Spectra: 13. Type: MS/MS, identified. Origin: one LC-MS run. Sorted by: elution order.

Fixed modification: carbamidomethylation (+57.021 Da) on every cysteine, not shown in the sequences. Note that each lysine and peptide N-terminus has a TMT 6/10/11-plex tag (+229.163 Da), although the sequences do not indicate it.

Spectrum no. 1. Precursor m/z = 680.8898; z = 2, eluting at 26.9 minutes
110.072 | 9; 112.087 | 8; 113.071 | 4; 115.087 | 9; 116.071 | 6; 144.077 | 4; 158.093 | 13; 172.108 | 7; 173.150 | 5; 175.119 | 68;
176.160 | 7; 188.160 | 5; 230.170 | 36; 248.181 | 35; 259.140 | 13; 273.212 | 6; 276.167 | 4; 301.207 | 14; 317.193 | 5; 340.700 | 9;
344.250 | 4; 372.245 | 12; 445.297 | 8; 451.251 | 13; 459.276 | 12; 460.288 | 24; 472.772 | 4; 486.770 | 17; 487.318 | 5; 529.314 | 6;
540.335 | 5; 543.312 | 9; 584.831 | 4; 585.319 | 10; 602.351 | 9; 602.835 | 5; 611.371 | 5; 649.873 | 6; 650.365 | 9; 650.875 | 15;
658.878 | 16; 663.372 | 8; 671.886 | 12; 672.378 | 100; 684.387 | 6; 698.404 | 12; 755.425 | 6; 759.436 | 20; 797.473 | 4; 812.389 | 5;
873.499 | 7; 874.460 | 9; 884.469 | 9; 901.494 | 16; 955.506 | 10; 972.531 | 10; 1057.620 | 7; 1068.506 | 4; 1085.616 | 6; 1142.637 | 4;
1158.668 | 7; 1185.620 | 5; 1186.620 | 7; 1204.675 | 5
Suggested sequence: TRDVAEALTR
Reliability: 99%
Explained intensity: 61%
Explained peaks:
| m/z | ion |
|---|---|
| 175.12 | y1 |
| 276.17 | y2 |
| 460.29 | y4 |
| 759.44 | y7 |
| 874.46 | y8 |
| 487.32 | b2 |
| 602.35 | b3 |
| 901.49 | b6 |
| 451.25 | b6^2 |
| 972.53 | b7 |
| 486.77 | b7^2 |
| 1085.62 | b8 |
| 543.31 | b8^2 |
| 158.09 | y1-NH3 |
| 259.14 | y2-NH3 |
| 585.32 | b3-NH3 |
| 684.39 | b4-NH3 |
| 755.43 | b5-NH3 |
| 884.47 | b6-NH3 |
| 955.51 | b7-NH3 |
| 584.83 | b9-H2O^2 |
| 873.50 | a6 |
| 1057.62 | a8 |
| 671.89 | precursor-H2O^2 |
| 672.38 | precursor-NH3^2 |
| 112.09 | imm(R-NH3) |
| 230.17 | cleaved tag |

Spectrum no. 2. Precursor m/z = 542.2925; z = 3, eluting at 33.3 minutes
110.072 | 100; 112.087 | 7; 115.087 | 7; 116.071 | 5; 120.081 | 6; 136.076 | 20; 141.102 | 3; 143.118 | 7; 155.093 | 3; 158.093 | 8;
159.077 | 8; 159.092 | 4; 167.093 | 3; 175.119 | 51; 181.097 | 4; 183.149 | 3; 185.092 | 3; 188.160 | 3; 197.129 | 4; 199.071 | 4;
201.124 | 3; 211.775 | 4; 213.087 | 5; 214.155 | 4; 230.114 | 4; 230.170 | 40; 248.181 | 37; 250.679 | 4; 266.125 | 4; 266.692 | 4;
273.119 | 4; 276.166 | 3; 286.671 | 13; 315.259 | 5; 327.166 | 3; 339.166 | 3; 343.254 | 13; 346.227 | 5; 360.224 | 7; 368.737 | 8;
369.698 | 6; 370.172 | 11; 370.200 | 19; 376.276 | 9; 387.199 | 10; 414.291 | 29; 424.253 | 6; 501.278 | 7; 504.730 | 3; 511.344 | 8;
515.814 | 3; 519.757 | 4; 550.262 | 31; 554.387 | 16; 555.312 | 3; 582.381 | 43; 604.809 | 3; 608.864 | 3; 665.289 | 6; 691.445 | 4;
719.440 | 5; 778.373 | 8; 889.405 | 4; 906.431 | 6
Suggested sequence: LAPAHQLDYPDR
Reliability: 99%
Explained intensity: 67%
Explained peaks:
| m/z | ion |
|---|---|
| 175.12 | y1 |
| 387.20 | y3 |
| 550.26 | y4 |
| 665.29 | y5 |
| 778.37 | y6 |
| 906.43 | y7 |
| 343.25 | b1 |
| 414.29 | b2 |
| 511.34 | b3 |
| 582.38 | b4 |
| 719.44 | b5 |
| 360.22 | b5^2 |
| 424.25 | b6^2 |
| 158.09 | y1-NH3 |
| 273.12 | y2-NH3 |
| 370.17 | y3-NH3 |
| 889.41 | y7-NH3 |
| 315.26 | a1 |
| 554.39 | a4 |
| 691.45 | a5 |
| 185.09 | int(PD-CO) |
| 213.09 | int(PD) |
| 266.13 | int(HQ) |
| 110.07 | imm(H) |
| 112.09 | imm(R-NH3) |
| 136.08 | imm(Y) |
| 230.17 | cleaved tag |

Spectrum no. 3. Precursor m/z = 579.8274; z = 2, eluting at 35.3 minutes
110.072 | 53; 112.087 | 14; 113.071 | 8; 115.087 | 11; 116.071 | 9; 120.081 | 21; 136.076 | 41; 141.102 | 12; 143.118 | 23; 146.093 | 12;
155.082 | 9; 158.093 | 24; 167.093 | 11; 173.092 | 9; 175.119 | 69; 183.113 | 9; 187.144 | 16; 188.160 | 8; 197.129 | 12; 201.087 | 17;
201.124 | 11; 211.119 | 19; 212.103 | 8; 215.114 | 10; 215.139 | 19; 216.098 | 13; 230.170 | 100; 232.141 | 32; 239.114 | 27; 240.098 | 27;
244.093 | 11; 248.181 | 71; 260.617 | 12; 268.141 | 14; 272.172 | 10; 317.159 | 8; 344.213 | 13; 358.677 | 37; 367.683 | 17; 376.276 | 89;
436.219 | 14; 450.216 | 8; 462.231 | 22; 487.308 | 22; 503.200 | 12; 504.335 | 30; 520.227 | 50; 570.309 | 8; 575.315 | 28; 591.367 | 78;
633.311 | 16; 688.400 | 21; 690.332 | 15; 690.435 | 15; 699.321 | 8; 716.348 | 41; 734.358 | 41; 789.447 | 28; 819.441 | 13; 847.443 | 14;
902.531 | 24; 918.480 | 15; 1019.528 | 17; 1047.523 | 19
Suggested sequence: LDASDRPR
Reliability: 85%
Explained intensity: 15%
Explained peaks:
| m/z | ion |
|---|---|
| 175.12 | y1 |
| 272.17 | y2 |
| 158.09 | y1-NH3 |
| 112.09 | imm(R-NH3) |
| 230.17 | cleaved tag |

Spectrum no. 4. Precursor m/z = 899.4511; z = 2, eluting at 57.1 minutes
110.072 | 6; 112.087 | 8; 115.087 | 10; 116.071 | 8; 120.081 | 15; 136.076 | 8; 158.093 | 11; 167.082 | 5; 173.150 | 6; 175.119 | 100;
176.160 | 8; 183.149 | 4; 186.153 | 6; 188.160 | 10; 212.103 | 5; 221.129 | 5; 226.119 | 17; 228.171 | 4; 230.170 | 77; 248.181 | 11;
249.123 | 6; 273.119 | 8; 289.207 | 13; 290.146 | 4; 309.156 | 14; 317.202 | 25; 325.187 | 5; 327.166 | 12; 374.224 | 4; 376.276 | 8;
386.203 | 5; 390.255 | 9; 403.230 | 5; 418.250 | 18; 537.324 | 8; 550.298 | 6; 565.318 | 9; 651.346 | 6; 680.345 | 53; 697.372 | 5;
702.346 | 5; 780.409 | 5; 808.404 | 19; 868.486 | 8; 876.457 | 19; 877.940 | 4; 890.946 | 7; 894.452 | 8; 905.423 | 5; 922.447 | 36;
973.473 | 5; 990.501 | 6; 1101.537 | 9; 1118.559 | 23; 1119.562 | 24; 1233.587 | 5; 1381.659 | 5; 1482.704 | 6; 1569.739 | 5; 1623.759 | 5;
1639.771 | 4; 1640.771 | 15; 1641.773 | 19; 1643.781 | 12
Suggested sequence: STFDQNPQTFLDR
Reliability: 99%
Explained intensity: 76%
Explained peaks:
| m/z | ion |
|---|---|
| 175.12 | y1 |
| 290.15 | y2 |
| 403.23 | y3 |
| 550.30 | y4 |
| 651.35 | y5 |
| 876.46 | y7 |
| 990.50 | y8 |
| 1118.56 | y9 |
| 1233.59 | y10 |
| 317.20 | b1 |
| 418.25 | b2 |
| 565.32 | b3 |
| 680.35 | b4 |
| 808.40 | b5 |
| 922.45 | b6 |
| 158.09 | y1-NH3 |
| 273.12 | y2-NH3 |
| 386.20 | y3-NH3 |
| 973.47 | y8-NH3 |
| 1101.54 | y9-NH3 |
| 905.42 | b6-NH3 |
| 289.21 | a1 |
| 390.26 | a2 |
| 537.32 | a3 |
| 780.41 | a5 |
| 894.45 | a6 |
| 890.95 | precursor-NH3^2 |
| 212.10 | int(NP) |
| 221.13 | int(TF-CO) |
| 226.12 | int(PQ) |
| 249.12 | int(TF) |
| 309.16 | int(PQT-H2O) |
| 327.17 | int(PQT) |
| 702.35 | int(PQTFLD) |
| 112.09 | imm(R-NH3) |
| 120.08 | imm(F) |
| 230.17 | cleaved tag |
| 1119.56 | y9 isotope |

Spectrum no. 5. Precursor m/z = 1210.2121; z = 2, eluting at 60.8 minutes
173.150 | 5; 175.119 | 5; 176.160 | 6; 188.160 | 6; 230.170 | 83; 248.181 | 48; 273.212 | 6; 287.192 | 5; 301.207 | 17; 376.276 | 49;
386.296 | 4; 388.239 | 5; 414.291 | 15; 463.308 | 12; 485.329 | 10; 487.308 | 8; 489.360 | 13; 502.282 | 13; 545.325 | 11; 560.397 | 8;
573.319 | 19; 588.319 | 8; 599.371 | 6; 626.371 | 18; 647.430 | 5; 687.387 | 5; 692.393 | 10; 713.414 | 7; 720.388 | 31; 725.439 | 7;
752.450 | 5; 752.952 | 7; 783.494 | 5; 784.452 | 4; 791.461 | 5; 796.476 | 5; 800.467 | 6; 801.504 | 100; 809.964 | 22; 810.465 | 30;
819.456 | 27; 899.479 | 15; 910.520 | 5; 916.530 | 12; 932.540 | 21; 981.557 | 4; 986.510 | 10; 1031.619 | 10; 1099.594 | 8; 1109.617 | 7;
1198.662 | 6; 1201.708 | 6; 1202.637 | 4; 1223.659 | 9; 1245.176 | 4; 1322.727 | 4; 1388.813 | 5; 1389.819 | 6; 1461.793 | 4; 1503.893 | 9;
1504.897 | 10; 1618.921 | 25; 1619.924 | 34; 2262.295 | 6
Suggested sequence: GTNAFVLVKDDPGSAIK
Reliability: 99%
Explained intensity: 67%
Explained peaks:
| m/z | ion |
|---|---|
| 376.28 | y1 |
| 489.36 | y2 |
| 560.40 | y3 |
| 647.43 | y4 |
| 801.50 | y6 |
| 916.53 | y7 |
| 1388.81 | y9 |
| 287.19 | b1 |
| 388.24 | b2 |
| 502.28 | b3 |
| 573.32 | b4 |
| 720.39 | b5 |
| 819.46 | b6 |
| 932.54 | b7 |
| 1503.89 | b10 |
| 752.45 | b10^2 |
| 1618.92 | b11 |
| 809.96 | b11^2 |
| 783.49 | y6-H2O |
| 545.33 | a4 |
| 692.39 | a5 |
| 791.46 | a6 |
| 1201.71 | precursor-NH3^2 |
| 588.32 | int(KDD) |
| 687.39 | int(VKDD) |
| 230.17 | cleaved tag |
| 752.95 | b10^2 isotope |
| 810.47 | b11^2 isotope |
| 1389.82 | y9 isotope |
| 1504.90 | b10 isotope |
| 1619.92 | b11 isotope |
Looks chimeric with: ALANNADSLVNGAANAVYSK/2 at m/z 1211.16, with b2 414.29, y2 463.31, b3 485.33, b4 599.37, y3 626.37, b5 713.41, y4 725.44, b6 784.45, y5 796.48, b7 899.48, y6 910.52, y7 981.56, b8 986.51, b9 1099.59, y9 1109.62, b10 1198.66, y10 1223.66, y11 1322.73

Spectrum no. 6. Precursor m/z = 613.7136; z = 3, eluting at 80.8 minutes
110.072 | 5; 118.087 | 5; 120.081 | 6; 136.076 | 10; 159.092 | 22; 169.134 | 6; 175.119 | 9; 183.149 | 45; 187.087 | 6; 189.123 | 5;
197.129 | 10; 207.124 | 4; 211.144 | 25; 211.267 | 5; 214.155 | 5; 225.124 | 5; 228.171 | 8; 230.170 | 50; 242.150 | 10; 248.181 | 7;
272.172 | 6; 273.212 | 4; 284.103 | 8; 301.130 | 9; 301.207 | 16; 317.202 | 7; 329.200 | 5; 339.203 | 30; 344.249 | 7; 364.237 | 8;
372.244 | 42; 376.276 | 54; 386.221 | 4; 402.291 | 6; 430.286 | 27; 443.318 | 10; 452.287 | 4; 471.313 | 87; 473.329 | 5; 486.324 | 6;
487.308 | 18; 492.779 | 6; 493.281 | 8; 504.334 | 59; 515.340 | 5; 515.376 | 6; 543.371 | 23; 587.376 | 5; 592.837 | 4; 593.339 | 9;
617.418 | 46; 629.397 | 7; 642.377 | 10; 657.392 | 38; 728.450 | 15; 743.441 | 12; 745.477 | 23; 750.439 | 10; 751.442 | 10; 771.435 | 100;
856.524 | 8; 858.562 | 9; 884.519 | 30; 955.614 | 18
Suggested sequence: AAVWNLPLQLQK
Reliability: 99%
Explained intensity: 76%
Explained peaks:
| m/z | ion |
|---|---|
| 376.28 | y1 |
| 504.33 | y2 |
| 617.42 | y3 |
| 745.48 | y4 |
| 858.56 | y5 |
| 955.61 | y6 |
| 301.21 | b1 |
| 372.24 | b2 |
| 471.31 | b3 |
| 657.39 | b4 |
| 771.44 | b5 |
| 884.52 | b6 |
| 486.32 | y2-H2O |
| 487.31 | y2-NH3 |
| 728.45 | y4-NH3 |
| 273.21 | a1 |
| 344.25 | a2 |
| 443.32 | a3 |
| 629.40 | a4 |
| 743.44 | a5 |
| 856.52 | a6 |
| 183.15 | int(LP-CO) |
| 211.14 | int(LP) |
| 214.16 | int(LQ-CO) |
| 242.15 | int(LQ) |
| 301.13 | int(WN) |
| 339.20 | int(PLQ) |
| 452.29 | int(LPLQ) |
| 159.09 | imm(W) |
| 230.17 | cleaved tag |

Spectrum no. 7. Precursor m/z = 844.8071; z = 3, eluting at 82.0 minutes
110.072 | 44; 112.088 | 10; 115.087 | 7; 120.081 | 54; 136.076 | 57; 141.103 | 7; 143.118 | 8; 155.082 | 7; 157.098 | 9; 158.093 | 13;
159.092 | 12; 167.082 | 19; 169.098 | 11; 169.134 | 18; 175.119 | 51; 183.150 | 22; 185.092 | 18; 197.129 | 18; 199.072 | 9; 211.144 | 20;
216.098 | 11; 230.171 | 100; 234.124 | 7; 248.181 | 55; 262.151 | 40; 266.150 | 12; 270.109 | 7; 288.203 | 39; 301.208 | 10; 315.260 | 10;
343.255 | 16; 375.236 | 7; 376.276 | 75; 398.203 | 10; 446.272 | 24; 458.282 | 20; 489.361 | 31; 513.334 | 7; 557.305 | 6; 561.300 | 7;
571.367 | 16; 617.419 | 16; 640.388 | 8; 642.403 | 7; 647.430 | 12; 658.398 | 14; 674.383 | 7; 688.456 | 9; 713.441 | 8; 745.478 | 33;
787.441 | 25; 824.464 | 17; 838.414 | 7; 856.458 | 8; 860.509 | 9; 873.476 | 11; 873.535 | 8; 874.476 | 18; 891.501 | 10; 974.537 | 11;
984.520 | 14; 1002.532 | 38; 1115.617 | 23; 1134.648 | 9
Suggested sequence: IDLSESQLPSVNFQGAQLK
Reliability: 99%
Explained intensity: 45%
Explained peaks:
| m/z | ion |
|---|---|
| 376.28 | y1 |
| 489.36 | y2 |
| 617.42 | y3 |
| 688.46 | y4 |
| 745.48 | y5 |
| 873.54 | y6 |
| 1134.65 | y8 |
| 343.26 | b1 |
| 458.28 | b2 |
| 571.37 | b3 |
| 658.40 | b4 |
| 787.44 | b5 |
| 874.48 | b6 |
| 1002.53 | b7 |
| 1115.62 | b8 |
| 640.39 | b4-H2O |
| 856.46 | b6-H2O |
| 984.52 | b7-H2O |
| 315.26 | a1 |
| 974.54 | a7 |
| 398.20 | int(PSVN) |
| 120.08 | imm(F) |
| 230.17 | cleaved tag |

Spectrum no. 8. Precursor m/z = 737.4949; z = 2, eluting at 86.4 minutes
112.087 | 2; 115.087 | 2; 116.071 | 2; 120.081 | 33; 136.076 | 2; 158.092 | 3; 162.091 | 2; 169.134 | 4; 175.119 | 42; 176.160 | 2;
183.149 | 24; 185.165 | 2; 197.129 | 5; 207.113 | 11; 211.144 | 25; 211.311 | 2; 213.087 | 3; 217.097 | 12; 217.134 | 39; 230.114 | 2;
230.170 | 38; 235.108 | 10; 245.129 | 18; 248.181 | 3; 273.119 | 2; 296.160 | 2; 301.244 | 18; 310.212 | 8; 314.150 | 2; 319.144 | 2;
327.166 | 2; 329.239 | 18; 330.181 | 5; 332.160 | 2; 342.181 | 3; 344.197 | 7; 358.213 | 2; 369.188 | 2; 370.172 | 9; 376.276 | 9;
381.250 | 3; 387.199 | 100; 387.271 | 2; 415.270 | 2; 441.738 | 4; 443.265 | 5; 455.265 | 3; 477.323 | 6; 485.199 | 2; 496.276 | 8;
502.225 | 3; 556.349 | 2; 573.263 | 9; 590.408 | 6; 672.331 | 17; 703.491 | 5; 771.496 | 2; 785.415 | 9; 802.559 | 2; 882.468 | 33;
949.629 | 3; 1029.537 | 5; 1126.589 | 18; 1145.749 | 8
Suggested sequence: VPVFVILTK
Reliability: 99%
Explained intensity: 23%
Explained peaks:
| m/z | ion |
|---|---|
| 376.28 | y1 |
| 477.32 | y2 |
| 590.41 | y3 |
| 703.49 | y4 |
| 802.56 | y5 |
| 949.63 | y6 |
| 1145.75 | y8 |
| 329.24 | b1 |
| 771.50 | b5 |
| 301.24 | a1 |
| 120.08 | imm(F) |
| 230.17 | cleaved tag |

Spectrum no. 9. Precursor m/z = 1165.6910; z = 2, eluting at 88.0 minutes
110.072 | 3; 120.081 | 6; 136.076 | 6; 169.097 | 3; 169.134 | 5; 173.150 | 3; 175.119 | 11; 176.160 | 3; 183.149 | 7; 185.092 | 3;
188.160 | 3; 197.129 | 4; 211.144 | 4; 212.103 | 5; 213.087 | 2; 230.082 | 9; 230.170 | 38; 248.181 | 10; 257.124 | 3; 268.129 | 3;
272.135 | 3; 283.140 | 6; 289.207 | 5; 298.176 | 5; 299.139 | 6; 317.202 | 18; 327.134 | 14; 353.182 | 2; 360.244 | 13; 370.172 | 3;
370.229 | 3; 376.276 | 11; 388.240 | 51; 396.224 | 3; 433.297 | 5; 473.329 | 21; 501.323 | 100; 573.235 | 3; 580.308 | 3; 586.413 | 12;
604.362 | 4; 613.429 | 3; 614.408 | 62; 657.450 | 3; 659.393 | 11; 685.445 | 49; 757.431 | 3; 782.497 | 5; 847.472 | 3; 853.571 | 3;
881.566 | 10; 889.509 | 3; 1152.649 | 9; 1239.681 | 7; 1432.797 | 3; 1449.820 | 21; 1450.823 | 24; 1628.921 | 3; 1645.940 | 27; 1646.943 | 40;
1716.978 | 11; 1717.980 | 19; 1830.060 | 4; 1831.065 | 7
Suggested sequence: SALIAPVPISPNAIQQIVNR
Reliability: 99%
Explained intensity: 85%
Explained peaks:
| m/z | ion |
|---|---|
| 175.12 | y1 |
| 757.43 | y6 |
| 1152.65 | y10 |
| 1239.68 | y11 |
| 1449.82 | y13 |
| 1645.94 | y15 |
| 1716.98 | y16 |
| 317.20 | b1 |
| 388.24 | b2 |
| 501.32 | b3 |
| 614.41 | b4 |
| 685.45 | b5 |
| 782.50 | b6 |
| 881.57 | b7 |
| 1830.06 | b16 |
| 272.14 | y2-NH3 |
| 1432.80 | y13-NH3 |
| 1628.92 | y15-NH3 |
| 370.23 | b2-H2O |
| 289.21 | a1 |
| 360.24 | a2 |
| 473.33 | a3 |
| 586.41 | a4 |
| 657.45 | a5 |
| 853.57 | a7 |
| 169.10 | int(AP) |
| 169.13 | int(PV-CO) |
| 183.15 | int(PI-CO) |
| 185.09 | int(SP) |
| 197.13 | int(PV) |
| 211.14 | int(PI) |
| 212.10 | int(PN) |
| 257.12 | int(QQ) |
| 283.14 | int(PNA) |
| 298.18 | int(PIS) |
| 370.17 | int(SPNA) |
| 396.22 | int(PNAI) |
| 580.31 | int(PISPNA) |
| 230.17 | cleaved tag |
| 1450.82 | y13 isotope |
| 1646.94 | y15 isotope |
| 1717.98 | y16 isotope |
| 1831.07 | b16 isotope |

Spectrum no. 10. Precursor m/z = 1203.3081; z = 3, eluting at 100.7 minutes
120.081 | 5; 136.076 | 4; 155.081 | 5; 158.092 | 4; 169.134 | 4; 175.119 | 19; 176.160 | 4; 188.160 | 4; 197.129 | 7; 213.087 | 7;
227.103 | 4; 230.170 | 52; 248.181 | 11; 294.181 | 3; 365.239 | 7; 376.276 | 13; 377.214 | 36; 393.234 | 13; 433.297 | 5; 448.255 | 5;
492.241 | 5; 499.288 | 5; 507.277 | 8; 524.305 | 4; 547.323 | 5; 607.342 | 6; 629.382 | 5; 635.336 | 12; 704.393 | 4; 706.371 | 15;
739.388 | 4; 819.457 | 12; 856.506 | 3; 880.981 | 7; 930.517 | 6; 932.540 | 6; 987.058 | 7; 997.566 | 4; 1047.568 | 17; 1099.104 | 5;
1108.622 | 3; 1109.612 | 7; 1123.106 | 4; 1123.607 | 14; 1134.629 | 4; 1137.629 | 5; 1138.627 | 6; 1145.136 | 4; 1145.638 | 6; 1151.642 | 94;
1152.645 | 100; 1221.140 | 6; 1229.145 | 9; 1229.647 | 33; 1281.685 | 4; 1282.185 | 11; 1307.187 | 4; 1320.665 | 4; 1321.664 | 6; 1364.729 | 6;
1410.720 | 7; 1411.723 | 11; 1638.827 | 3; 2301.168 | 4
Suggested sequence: YNQAILDASDRLVAVLSGEPDPGPPVVIDTTR
Reliability: 90%
Explained intensity: 69%
Explained peaks:
| m/z | ion |
|---|---|
| 175.12 | y1 |
| 377.21 | y3 |
| 492.24 | y4 |
| 704.39 | y6 |
| 997.57 | y9 |
| 499.29 | y9^2 |
| 1151.64 | y11 |
| 393.23 | b1 |
| 507.28 | b2 |
| 635.34 | b3 |
| 706.37 | b4 |
| 819.46 | b5 |
| 932.54 | b6 |
| 1047.57 | b7 |
| 1320.67 | b10 |
| 1123.11 | b19^2 |
| 1229.15 | b21^2 |
| 158.09 | y1-NH3 |
| 365.24 | a1 |
| 607.34 | a3 |
| 155.08 | int(PG) |
| 169.13 | int(PV-CO) |
| 197.13 | int(PV) |
| 213.09 | int(PD) |
| 227.10 | int(EP) |
| 294.18 | int(PPV) |
| 448.26 | int(PGPPV) |
| 524.31 | int(PVVID) |
| 547.32 | int(PGPPVV) |
| 136.08 | imm(Y) |
| 230.17 | cleaved tag |
| 1152.65 | y11 isotope |
| 1321.66 | b10 isotope |

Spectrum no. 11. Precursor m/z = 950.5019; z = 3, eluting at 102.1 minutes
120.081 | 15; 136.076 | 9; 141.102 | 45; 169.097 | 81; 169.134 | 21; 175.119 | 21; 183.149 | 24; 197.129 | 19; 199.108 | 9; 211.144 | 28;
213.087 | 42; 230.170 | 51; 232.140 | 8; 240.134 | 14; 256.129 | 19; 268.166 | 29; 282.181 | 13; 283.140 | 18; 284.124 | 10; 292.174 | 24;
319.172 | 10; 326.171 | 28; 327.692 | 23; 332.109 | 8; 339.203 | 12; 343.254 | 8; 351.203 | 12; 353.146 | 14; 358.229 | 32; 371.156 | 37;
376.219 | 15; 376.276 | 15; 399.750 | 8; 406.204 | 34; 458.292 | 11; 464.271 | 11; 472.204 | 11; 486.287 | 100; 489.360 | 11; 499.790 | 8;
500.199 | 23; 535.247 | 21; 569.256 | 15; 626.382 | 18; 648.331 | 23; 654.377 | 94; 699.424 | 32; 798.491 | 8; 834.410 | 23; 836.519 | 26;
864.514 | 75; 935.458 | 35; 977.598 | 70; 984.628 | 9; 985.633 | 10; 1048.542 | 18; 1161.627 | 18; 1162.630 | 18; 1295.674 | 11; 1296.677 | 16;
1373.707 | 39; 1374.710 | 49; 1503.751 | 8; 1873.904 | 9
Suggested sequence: QQPAPLLPASDEPDLLTWLESSGR
Reliability: 99%
Explained intensity: 72%
Explained peaks:
| m/z | ion |
|---|---|
| 175.12 | y1 |
| 232.14 | y2 |
| 319.17 | y3 |
| 406.20 | y4 |
| 535.25 | y5 |
| 648.33 | y6 |
| 834.41 | y7 |
| 935.46 | y8 |
| 1048.54 | y9 |
| 1161.63 | y10 |
| 1373.71 | y12 |
| 358.23 | b1 |
| 486.29 | b2 |
| 654.38 | b4 |
| 864.51 | b6 |
| 977.60 | b7 |
| 458.29 | a2 |
| 626.38 | a4 |
| 836.52 | a6 |
| 141.10 | int(PA-CO) |
| 169.10 | int(PA) |
| 183.15 | int(PL-CO) |
| 211.14 | int(PL) |
| 213.09 | int(PD) |
| 256.13 | int(PAS) |
| 282.18 | int(APL) |
| 326.17 | int(PDL) |
| 332.11 | int(SDE) |
| 371.16 | int(PASD) |
| 500.20 | int(PASDE) |
| 230.17 | cleaved tag |
| 1162.63 | y10 isotope |
| 1374.71 | y12 isotope |

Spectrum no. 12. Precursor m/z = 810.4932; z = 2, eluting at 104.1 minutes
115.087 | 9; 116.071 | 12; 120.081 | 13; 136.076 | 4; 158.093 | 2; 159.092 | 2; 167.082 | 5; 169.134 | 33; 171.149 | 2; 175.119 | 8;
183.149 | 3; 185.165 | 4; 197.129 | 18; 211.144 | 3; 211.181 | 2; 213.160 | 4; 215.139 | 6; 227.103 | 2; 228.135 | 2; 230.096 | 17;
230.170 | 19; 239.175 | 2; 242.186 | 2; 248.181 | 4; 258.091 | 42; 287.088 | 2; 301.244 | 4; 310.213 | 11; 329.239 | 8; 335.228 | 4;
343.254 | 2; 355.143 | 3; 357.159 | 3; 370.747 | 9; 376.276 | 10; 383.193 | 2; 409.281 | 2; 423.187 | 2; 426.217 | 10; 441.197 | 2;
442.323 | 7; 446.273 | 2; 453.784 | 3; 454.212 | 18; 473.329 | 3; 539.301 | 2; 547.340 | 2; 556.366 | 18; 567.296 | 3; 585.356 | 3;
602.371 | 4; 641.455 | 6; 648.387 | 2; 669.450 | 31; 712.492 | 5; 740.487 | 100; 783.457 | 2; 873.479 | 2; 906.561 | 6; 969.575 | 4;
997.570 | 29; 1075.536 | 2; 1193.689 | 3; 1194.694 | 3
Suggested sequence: VINLAPCPVLVVP
Reliability: 99%
Explained intensity: 57%
Explained peaks:
| m/z | ion |
|---|---|
| 116.07 | y1 |
| 215.14 | y2 |
| 329.24 | b1 |
| 442.32 | b2 |
| 556.37 | b3 |
| 669.45 | b4 |
| 740.49 | b5 |
| 997.57 | b7 |
| 1193.69 | b9 |
| 197.13 | y2-H2O |
| 409.28 | y4-H2O |
| 301.24 | a1 |
| 641.46 | a4 |
| 712.49 | a5 |
| 969.58 | a7 |
| 310.21 | int(PVL) |
| 355.14 | int(PCP) |
| 357.16 | int(CPV) |
| 454.21 | int(PCPV) |
| 567.30 | int(PCPVL) |
| 230.17 | cleaved tag |
| 1194.69 | b9 isotope |

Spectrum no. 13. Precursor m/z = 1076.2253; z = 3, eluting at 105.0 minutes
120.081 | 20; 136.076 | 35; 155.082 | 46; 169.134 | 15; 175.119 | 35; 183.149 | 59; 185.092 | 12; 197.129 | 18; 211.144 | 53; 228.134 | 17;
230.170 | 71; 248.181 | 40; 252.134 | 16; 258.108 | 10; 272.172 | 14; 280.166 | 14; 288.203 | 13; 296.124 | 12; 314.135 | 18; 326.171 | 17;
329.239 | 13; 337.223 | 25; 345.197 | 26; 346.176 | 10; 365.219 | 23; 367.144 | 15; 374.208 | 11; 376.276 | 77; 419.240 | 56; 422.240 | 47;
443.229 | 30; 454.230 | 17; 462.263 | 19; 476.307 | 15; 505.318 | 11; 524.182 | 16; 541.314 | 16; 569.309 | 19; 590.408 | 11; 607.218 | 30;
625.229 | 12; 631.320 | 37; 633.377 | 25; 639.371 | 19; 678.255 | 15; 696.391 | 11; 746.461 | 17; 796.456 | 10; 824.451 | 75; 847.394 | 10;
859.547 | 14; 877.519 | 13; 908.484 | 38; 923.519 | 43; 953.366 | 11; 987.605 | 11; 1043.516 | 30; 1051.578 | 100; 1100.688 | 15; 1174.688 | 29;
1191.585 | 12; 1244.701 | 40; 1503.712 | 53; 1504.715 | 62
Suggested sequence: VFYGQVQPLYSLVPSEFPVSEPDFPR
Reliability: 99%
Explained intensity: 43%
Explained peaks:
| m/z | ion |
|---|---|
| 175.12 | y1 |
| 272.17 | y2 |
| 419.24 | y3 |
| 631.32 | y5 |
| 847.39 | y7 |
| 1043.52 | y9 |
| 1503.71 | y13 |
| 329.24 | b1 |
| 476.31 | b2 |
| 639.37 | b3 |
| 696.39 | b4 |
| 824.45 | b5 |
| 923.52 | b6 |
| 1051.58 | b7 |
| 796.46 | a5 |
| 296.12 | int(PSE-H2O) |
| 314.14 | int(PSE) |
| 374.21 | int(PLY) |
| 120.08 | imm(F) |
| 136.08 | imm(Y) |
| 230.17 | cleaved tag |
| 1504.72 | y13 isotope |

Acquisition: The sample was sourced from Synechococcus elongatus PCC 7942 = FACHB-805. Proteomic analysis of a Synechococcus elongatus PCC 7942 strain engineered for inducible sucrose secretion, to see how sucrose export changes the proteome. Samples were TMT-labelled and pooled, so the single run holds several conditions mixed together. Recorded for this sample: strain: PCC 7942. Enzymatic digestion was performed using trypsin. Instrument used: Q Exactive HF.